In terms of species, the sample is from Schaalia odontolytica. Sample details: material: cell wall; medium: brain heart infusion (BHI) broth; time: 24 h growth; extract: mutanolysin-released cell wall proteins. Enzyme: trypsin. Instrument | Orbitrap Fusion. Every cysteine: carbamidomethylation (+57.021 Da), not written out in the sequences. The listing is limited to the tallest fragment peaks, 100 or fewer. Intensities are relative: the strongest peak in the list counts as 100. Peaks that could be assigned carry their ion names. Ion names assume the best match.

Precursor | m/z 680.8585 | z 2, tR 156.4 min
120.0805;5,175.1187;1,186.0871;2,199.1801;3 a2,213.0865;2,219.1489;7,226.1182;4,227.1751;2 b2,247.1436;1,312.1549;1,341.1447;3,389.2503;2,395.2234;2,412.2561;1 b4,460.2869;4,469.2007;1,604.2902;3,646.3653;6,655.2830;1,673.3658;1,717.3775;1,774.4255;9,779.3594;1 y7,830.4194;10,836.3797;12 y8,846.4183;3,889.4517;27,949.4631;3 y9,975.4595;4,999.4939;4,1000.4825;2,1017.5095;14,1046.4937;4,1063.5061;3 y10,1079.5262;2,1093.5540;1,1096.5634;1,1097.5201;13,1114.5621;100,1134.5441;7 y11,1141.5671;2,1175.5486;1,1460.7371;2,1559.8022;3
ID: LLANIGTVDDAMK [0.90]
Molecular formula: C58H101N15O20S
Precursor mass error: -3.2 ppm
Share of listed intensity explained: 11%
Observed mass: 1359.702 Da
Looks chimeric with: FVPQDQWATLR (2+), giving y1 175.1187, b2 247.1436, y3 389.2503, y4 460.2869, y5 646.3653, y6 774.4255, y7 889.4517, y8 1017.5095, y9 1114.5621